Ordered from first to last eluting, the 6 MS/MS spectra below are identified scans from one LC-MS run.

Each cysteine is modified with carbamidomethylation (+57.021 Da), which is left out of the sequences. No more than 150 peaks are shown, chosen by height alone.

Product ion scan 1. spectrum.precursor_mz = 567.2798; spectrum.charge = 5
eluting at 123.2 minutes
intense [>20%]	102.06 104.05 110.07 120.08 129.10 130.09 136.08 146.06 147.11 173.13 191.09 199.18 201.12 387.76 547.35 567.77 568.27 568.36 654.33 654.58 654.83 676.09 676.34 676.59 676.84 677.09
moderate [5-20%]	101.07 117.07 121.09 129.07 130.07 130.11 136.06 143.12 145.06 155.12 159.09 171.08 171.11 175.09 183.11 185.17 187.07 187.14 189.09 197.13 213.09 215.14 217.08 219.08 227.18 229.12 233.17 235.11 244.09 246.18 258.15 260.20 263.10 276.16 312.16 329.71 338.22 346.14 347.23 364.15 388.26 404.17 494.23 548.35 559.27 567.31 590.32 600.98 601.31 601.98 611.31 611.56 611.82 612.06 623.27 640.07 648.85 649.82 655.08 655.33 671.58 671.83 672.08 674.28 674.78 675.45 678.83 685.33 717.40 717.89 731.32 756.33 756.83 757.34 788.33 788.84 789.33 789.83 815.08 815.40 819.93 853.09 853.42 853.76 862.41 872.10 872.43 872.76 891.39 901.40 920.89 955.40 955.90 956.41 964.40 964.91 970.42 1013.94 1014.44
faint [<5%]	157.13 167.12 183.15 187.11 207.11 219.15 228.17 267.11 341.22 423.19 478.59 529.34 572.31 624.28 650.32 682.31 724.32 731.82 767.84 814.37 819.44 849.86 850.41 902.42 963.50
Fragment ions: 147.11 y1 +K; 246.18 y2 +V; 347.23 y3 +T; 547.35 y5 +TV; 675.45 y6 +K; 338.22 y6 2+; 387.76 y7 2+ +V; 648.85 y11 2+; 717.40 y12 2+ +H; 478.59 y12 3+; 819.44 y14 2+ +GF; 600.98 y15 3+ +Y; 853.09 y22 3+; 872.10 y23 3+ +G; 219.08 b2 +MS; 129.10 y1-H2O; 130.09 y1-NH3; 228.17 y2-H2O; 215.14 y4-NH3 2+; 529.34 y5-H2O; 329.71 y6-NH3 2+; 191.09 a2; 102.06 imm. E; 104.05 imm. M; 110.07 imm. H; 120.08 imm. F; 136.08 imm. Y; 121.09 imm. F isotope; 130.11 y1-H2O isotope; 388.26 y7 2+ isotope; 548.35 y5 isotope; 601.31 y15 3+ isotope; 853.42 y22 3+ isotope; 853.76 y22 3+ 2nd isotope; 872.43 y23 3+ isotope; 872.76 y23 3+ 2nd isotope
Best candidate: MSGN[Deamidated]GRELGEYGFHEYTEVKTVTVK
Assignment confidence: firm
Alternatives: none
Mods: deamidation on N4; Calculated mass: 2831.3436 Da; Source protein: Aldehyde dehydrogenase 1A1 (ALDH1A1, P00352); Order not fixed by the main ion series: M1-S2, N4-E10, G12-F13, E15-E18, T21-V22

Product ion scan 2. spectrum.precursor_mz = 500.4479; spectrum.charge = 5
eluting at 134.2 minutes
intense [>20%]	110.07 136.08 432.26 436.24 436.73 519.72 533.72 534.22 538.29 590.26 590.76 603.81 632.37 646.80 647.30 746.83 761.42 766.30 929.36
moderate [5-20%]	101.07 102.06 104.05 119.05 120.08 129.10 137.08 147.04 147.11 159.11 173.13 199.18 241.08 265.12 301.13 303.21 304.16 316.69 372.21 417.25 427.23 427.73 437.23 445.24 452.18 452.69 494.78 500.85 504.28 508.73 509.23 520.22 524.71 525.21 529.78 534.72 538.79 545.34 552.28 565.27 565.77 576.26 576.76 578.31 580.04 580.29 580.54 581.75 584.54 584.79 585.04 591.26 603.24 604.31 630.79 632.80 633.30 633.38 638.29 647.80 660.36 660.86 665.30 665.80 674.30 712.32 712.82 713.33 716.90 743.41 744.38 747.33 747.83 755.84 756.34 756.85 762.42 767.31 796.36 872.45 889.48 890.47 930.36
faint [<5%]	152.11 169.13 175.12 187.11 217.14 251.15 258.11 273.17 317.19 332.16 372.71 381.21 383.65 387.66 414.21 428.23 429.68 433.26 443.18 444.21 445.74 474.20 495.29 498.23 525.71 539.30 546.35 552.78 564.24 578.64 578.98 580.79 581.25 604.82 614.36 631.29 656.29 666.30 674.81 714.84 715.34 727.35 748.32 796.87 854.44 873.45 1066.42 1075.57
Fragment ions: 147.11 y1 +K; 303.21 y2 +R; 152.11 y2 2+; 432.26 y3 +E; 545.34 y4 +L; 273.17 y4 2+; 632.37 y5 +S; 316.69 y5 2+; 761.42 y6 +E; 381.21 y6 2+; 889.48 y7 +Q; 445.24 y7 2+; 494.78 y8 2+ +V; 1075.57 y9 +S; 538.29 y9 2+; 603.81 y10 2+ +M; 660.36 y11 2+ +L; 716.90 y12 2+ +L; 578.31 y14 3+ +YH; 564.24 b4; 766.30 b6 +SN[Deamidated]; 383.65 b6 2+; 929.36 b7 +Y; 1066.42 b8 +H; 533.72 b8 2+; 590.26 b9 2+ +L; 646.80 b10 2+ +L; 712.32 b11 2+ +M; 755.84 b12 2+ +S; 129.10 y1-H2O; 614.36 y5-H2O; 743.41 y6-H2O; 372.21 y6-H2O 2+; 872.45 y7-NH3; 436.24 y7-H2O 2+; 436.73 y7-NH3 2+; 529.78 y9-NH3 2+; 524.71 b8-H2O 2+; 525.21 b8-NH3 2+; 581.25 b9-H2O 2+; 581.75 b9-NH3 2+; 638.29 b10-NH3 2+; 746.83 b12-H2O 2+; 796.36 b13-H2O 2+; 265.12 a2; 159.11 int. SV-CO; 187.11 int. SV; 251.15 int. HL; 258.11 int. QE; 301.13 int. YH; 332.16 int. LMS; 414.21 int. YHL; 444.21 int. SVQE; 474.20 int. RDSN[Deamidated]; 101.07 imm. Q; 102.06 imm. E; 104.05 imm. M; 110.07 imm. H; 136.08 imm. Y; 137.08 imm. Y isotope; 317.19 y5 2+ isotope; 372.71 y6-H2O 2+ isotope; 433.26 y3 isotope; 437.23 y7-NH3 2+ isotope; 445.74 y7 2+ isotope; 495.29 y8 2+ isotope; 525.71 b8-NH3 2+ isotope; 534.22 b8 2+ isotope; 534.72 b8 2+ 2nd isotope; 538.79 y9 2+ isotope; 539.30 y9 2+ 2nd isotope; 546.35 y4 isotope; 578.64 y14 3+ isotope; 590.76 b9 2+ isotope; 591.26 b9 2+ 2nd isotope; 604.31 y10 2+ isotope; 604.82 y10 2+ 2nd isotope; 633.38 y5 isotope; 647.30 b10 2+ isotope; 647.80 b10 2+ 2nd isotope; 660.86 y11 2+ isotope; 712.82 b11 2+ isotope; 713.33 b11 2+ 2nd isotope; 747.33 b12-H2O 2+ isotope; 747.83 b12-H2O 2+ 2nd isotope; 756.34 b12 2+ isotope; 756.85 b12 2+ 2nd isotope; 762.42 y6 isotope; 767.31 b6 isotope; 796.87 b13-H2O 2+ isotope; 873.45 y7-NH3 isotope; 890.47 y7 isotope; 930.36 b7 isotope
Best candidate: YERDSN[Deamidated]YHLLMSVQESLERK
Assignment confidence: firm
Alternatives: none
Mods: deamidation on N6; Calculated mass: 2497.1907 Da; Source protein: Glutamate dehydrogenase 1, mitochondrial (GLUD1, P00367); Order not fixed by the main ion series: Y1-D4, S5-N6

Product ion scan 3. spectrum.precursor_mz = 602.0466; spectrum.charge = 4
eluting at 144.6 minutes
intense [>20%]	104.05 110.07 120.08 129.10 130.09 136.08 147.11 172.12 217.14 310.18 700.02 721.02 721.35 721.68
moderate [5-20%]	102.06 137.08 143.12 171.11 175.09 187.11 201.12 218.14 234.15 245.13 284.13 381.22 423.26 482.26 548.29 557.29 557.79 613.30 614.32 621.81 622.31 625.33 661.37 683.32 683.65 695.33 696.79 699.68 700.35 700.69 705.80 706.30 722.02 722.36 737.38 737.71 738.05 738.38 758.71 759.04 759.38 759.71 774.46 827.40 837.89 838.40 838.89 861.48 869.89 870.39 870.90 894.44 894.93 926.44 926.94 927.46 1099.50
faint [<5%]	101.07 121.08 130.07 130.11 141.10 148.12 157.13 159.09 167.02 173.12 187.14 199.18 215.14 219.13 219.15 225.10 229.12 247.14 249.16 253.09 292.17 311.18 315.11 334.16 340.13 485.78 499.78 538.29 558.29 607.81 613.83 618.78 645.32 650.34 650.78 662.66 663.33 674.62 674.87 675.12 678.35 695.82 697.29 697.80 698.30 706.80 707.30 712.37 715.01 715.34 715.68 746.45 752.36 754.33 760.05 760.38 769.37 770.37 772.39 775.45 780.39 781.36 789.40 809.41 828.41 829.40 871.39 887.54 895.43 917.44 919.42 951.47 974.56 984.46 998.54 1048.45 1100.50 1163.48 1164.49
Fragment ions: 147.11 y1 +K; 310.18 y2 +Y; 423.26 y3 +I; 538.29 y4 +D; 625.33 y5 +S; 772.39 y6 +F; 919.42 y7 +M[Oxidation]; 1048.45 y8 +E; 1163.48 y9 +D; 650.78 y10 2+ +H; 683.32 y16 3+; 721.02 y17 3+ +I; 758.71 y18 3+ +I; 245.13 b2 +MI; 129.10 y1-H2O; 130.09 y1-NH3; 292.17 y2-H2O; 984.46 y8-CH4SO; 1099.50 y9-CH4SO; 618.78 y10-CH4SO 2+; 217.14 a2; 201.12 int. IS; 225.10 int. SH; 229.12 int. DL; 253.09 int. HD; 340.13 int. SHD; 548.29 int. IYRD; 102.06 imm. E; 104.05 imm. M; 110.07 imm. H; 120.08 imm. F; 136.08 imm. Y; 121.08 imm. F isotope; 130.11 y1-H2O isotope; 137.08 imm. Y isotope; 148.12 y1 isotope; 218.14 a2 isotope; 311.18 y2 isotope; 683.65 y16 3+ isotope; 721.35 y17 3+ isotope; 721.68 y17 3+ 2nd isotope; 722.02 y17 3+ 3rd isotope; 759.04 y18 3+ isotope; 759.38 y18 3+ 2nd isotope; 759.71 y18 3+ 3rd isotope; 1100.50 y9-CH4SO isotope; 1164.49 y9 isotope
Best candidate: MIIYRDLISHDEM[Oxidation]FSDIYK
Assignment confidence: firm
Alternatives: none
Mods: oxidation on M13; Calculated mass: 2404.1443 Da; Source protein: Translationally-controlled tumor protein (TPT1, P13693); Order not fixed by the main ion series: Y4-S9

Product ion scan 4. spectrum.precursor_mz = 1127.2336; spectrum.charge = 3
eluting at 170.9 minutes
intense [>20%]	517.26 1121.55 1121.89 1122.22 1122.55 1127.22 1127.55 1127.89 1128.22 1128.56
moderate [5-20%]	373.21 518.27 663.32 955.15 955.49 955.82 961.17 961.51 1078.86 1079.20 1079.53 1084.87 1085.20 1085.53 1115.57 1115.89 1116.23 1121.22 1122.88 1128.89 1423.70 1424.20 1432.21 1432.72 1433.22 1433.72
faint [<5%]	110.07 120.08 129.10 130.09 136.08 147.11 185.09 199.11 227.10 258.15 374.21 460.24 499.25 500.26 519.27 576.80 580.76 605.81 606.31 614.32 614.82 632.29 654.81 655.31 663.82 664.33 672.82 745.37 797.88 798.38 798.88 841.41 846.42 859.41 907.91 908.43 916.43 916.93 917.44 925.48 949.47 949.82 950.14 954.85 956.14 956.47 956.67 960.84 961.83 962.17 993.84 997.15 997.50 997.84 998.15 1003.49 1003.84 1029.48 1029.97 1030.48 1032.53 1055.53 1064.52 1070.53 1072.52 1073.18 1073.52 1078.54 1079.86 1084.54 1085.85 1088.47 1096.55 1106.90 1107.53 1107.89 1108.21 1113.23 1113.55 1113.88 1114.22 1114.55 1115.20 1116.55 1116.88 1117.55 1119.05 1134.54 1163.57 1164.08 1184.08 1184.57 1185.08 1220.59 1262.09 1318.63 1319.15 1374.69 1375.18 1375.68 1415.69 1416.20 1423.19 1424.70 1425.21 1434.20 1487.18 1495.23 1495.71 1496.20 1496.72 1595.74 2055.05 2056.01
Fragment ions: 147.11 y1 +K; 373.21 y3 +PE; 460.24 y4 +S; 517.26 y5 +G; 632.29 y6 +D; 745.37 y7 +L; 1096.55 y10 +THI; 2055.05 y19; 925.48 b7; 605.81 b9 2+ +ER; 663.32 b10 2+ +D; 859.41 b14 2+; 916.43 b15 2+ +N; 1029.48 b17 2+ +PE; 1374.69 b23 2+; 1432.21 b24 2+ +D; 129.10 y1-H2O; 130.09 y1-NH3; 258.15 y2-H2O; 499.25 y5-H2O; 1078.54 y10-H2O; 908.43 b7-NH3; 654.81 b10-NH3 2+; 907.91 b15-NH3 2+; 1184.08 b20-H2O 2+; 1423.19 b24-H2O 2+; 1495.23 b26-H2O 2+; 1495.71 b26-NH3 2+; 1121.22 p-H2O 3+; 185.09 int. SP; 199.11 int. PE-CO; 227.10 int. PE; 110.07 imm. H; 120.08 imm. F; 374.21 y3 isotope; 500.26 y5-H2O isotope; 518.27 y5 isotope; 519.27 y5 2nd isotope; 655.31 b10-NH3 2+ isotope; 663.82 b10 2+ isotope; 664.33 b10 2+ 2nd isotope; 916.93 b15 2+ isotope; 917.44 b15 2+ 2nd isotope; 1079.53 y10-H2O isotope; 1121.55 p-H2O 3+ isotope; 1121.89 p-H2O 3+ 2nd isotope; 1122.22 p-H2O 3+ 3rd isotope; 1184.57 b20-H2O 2+ isotope; 1185.08 b20-H2O 2+ 2nd isotope; 1375.18 b23 2+ isotope; 1375.68 b23 2+ 2nd isotope; 1423.70 b24-H2O 2+ isotope; 1424.20 b24-H2O 2+ 2nd isotope; 1424.70 b24-H2O 2+ 3rd isotope; 1432.72 b24 2+ isotope; 1433.22 b24 2+ 2nd isotope; 1433.72 b24 2+ 3rd isotope; 1496.20 b26-NH3 2+ isotope
Best candidate: [Acetyl]-MNPDLRRERDSASFNPELLTHILDGSPEK
Assignment confidence: firm
Alternatives: none
Mods: acetylation on the N-terminus; Calculated mass: 3378.6627 Da; Source protein: Peroxisomal acyl-coenzyme A oxidase 1 (ACOX1, Q15067); Order not fixed by the main ion series: M1-R7, E8-R9, S11-F14, P16-E17, T20-I22, P27-E28

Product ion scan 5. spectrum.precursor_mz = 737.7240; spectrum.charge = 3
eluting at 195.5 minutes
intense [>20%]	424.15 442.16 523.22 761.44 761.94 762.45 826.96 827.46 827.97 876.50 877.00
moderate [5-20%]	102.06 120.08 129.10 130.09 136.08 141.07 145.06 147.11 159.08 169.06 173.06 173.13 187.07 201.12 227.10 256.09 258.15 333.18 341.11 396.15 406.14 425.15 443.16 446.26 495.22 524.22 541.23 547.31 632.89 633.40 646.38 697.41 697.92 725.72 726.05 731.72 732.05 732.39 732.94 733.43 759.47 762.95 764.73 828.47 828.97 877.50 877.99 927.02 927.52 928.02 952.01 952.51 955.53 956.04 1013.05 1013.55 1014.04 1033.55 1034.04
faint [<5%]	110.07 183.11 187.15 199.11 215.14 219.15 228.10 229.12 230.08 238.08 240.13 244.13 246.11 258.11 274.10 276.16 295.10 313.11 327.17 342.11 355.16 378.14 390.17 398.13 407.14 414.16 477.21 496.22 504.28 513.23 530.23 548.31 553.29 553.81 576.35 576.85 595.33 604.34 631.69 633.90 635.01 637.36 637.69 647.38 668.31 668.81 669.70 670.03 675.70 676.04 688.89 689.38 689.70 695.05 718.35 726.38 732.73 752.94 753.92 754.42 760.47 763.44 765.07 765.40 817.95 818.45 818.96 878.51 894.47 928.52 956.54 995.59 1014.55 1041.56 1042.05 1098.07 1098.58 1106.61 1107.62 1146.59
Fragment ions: 147.11 y1 +K; 276.16 y2 +E; 333.18 y3 +G; 446.26 y4 +L; 547.31 y5 +T; 646.38 y6 +V; 759.47 y7 +L; 995.59 y9 +HV; 576.35 y10 2+ +R; 632.89 y11 2+ +I; 697.41 y12 2+ +E; 732.94 y13 2+ +A; 761.44 y14 2+ +G; 826.96 y15 2+ +M; 876.50 y16 2+ +V; 927.02 y17 2+ +T; 955.53 y18 2+ +G; 637.36 y18 3+; 1013.05 y19 2+ +N[Deamidated]; 675.70 y19 3+; 1041.56 y20 2+ +G; 187.07 b2 +EG; 129.10 y1-H2O; 130.09 y1-NH3; 258.15 y2-H2O; 817.95 y15-H2O 2+; 818.45 y15-NH3 2+; 169.06 b2-H2O; 341.11 b4-H2O; 442.16 b5-H2O; 541.23 b6-H2O; 668.31 b13-H2O 2+; 102.06 a1; 159.08 a2; 274.10 a3; 731.72 p-H2O 3+; 732.05 p-NH3 3+; 145.06 int. GN[Deamidated]-CO; 173.06 int. GN[Deamidated]; 173.13 int. TV-CO; 183.11 int. TV-H2O; 187.15 int. TL-CO; 201.12 int. TV; 215.14 int. TL; 230.08 int. GN[Deamidated]G; 258.11 int. GAE; 110.07 imm. H; 342.11 b4-H2O isotope; 443.16 b5-H2O isotope; 548.31 y5 isotope; 576.85 y10 2+ isotope; 633.40 y11 2+ isotope; 633.90 y11 2+ 2nd isotope; 637.69 y18 3+ isotope; 647.38 y6 isotope; 668.81 b13-H2O 2+ isotope; 676.04 y19 3+ isotope; 697.92 y12 2+ isotope; 732.39 p-NH3 3+ isotope; 732.73 p-NH3 3+ 2nd isotope; 733.43 y13 2+ isotope; 760.47 y7 isotope; 761.94 y14 2+ isotope; 762.45 y14 2+ 2nd isotope; 762.95 y14 2+ 3rd isotope; 818.96 y15-NH3 2+ isotope; 827.46 y15 2+ isotope; 827.97 y15 2+ 2nd isotope; 828.47 y15 2+ 3rd isotope; 877.00 y16 2+ isotope; 877.50 y16 2+ 2nd isotope; 877.99 y16 2+ 3rd isotope; 927.52 y17 2+ isotope; 928.02 y17 2+ 2nd isotope; 928.52 y17 2+ 3rd isotope; 956.04 y18 2+ isotope; 956.54 y18 2+ 2nd isotope; 1013.55 y19 2+ isotope; 1014.04 y19 2+ 2nd isotope; 1014.55 y19 2+ 3rd isotope
Best candidate: EGN[Deamidated]GTVMGAEIRHVLVTLGEK
Assignment confidence: firm
Alternatives: none
Mods: deamidation on N3; Calculated mass: 2210.1365 Da; Source protein: Myosin light polypeptide 6 (MYL6, P60660); Order not fixed by the main ion series: H13-V14

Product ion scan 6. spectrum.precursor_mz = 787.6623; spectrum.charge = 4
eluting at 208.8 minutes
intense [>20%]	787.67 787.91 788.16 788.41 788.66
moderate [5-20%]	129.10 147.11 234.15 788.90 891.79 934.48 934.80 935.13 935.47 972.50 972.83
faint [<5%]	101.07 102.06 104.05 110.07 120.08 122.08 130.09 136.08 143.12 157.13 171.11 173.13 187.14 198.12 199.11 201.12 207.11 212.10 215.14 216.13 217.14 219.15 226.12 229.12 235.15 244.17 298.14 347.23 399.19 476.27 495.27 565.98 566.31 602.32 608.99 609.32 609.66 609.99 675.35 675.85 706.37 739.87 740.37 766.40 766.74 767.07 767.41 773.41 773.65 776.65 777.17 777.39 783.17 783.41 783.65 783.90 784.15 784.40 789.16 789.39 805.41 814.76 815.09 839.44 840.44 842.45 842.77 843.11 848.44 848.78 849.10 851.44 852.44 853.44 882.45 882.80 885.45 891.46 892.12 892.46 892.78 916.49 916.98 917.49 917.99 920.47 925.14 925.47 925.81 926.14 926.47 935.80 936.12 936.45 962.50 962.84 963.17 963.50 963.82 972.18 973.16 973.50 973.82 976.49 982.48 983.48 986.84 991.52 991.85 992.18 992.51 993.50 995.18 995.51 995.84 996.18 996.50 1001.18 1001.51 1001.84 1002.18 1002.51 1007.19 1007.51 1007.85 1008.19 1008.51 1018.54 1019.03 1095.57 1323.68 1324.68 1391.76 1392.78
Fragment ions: 147.11 y1 +K; 234.15 y2 +S; 347.23 y3 +I; 476.27 y4 +E; 706.37 y6 +TE; 993.50 y9 +SSL; 565.98 y14 3+; 608.99 y15 3+ +E; 766.40 y19 3+; 842.45 y21 3+ +LD; 495.27 b4; 851.44 b7 +QLD; 982.48 b8 +M; 1095.57 b9 +I; 1323.68 b11 +LD; 814.76 b20 3+; 848.44 b21 3+ +T; 891.46 b22 3+ +E; 934.48 b23 3+ +E; 972.18 b24 3+ +I; 1001.18 b25 3+ +S; 129.10 y1-H2O; 130.09 y1-NH3; 216.13 y2-H2O; 976.49 y9-NH3; 839.44 y14-H2O 2+; 1018.54 y17-NH3 2+; 207.11 b2-H2O; 783.17 p-H2O 4+; 783.41 p-NH3 4+; 173.13 int. SL-CO; 187.14 int. LT-CO; 201.12 int. SL; 215.14 int. LT; 229.12 int. LD; 101.07 imm. Q; 102.06 imm. E; 104.05 imm. M; 136.08 imm. Y; 217.14 y2-H2O isotope; 235.15 y2 isotope; 566.31 y14 3+ isotope; 609.32 y15 3+ isotope; 609.66 y15 3+ 2nd isotope; 609.99 y15 3+ 3rd isotope; 766.74 y19 3+ isotope; 767.07 y19 3+ 2nd isotope; 767.41 y19 3+ 3rd isotope; 783.65 p-NH3 4+ isotope; 783.90 p-NH3 4+ 2nd isotope; 784.15 p-NH3 4+ 3rd isotope; 815.09 b20 3+ isotope; 848.78 b21 3+ isotope; 852.44 b7 isotope; 853.44 b7 2nd isotope; 891.79 b22 3+ isotope; 892.12 b22 3+ 2nd isotope; 892.46 b22 3+ 3rd isotope; 934.80 b23 3+ isotope; 935.13 b23 3+ 2nd isotope; 935.47 b23 3+ 3rd isotope; 983.48 b8 isotope; 1001.51 b25 3+ isotope; 1001.84 b25 3+ 2nd isotope; 1002.18 b25 3+ 3rd isotope; 1324.68 b11 isotope
Best candidate: [Gln->pyro-Glu]-QLNRQLDMILDEQRRYVSSLTEEISK
Assignment confidence: firm
Alternatives: none
Mods: cyclisation to pyroglutamate on the N-terminus; Calculated mass: 3146.6030 Da; Source protein: Protein ERGIC-53 (LMAN1, P49257); Order not fixed by the main ion series: Q1-R4, L6-D7, L10-D11, Q13-V17, S18-L20

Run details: Sample origin: Homo sapiens. Recorded for this sample: method: Q Exactive, LC-MS/MS. Enzyme used for proteolysis: trypsin. Fragmentation technique: HCD.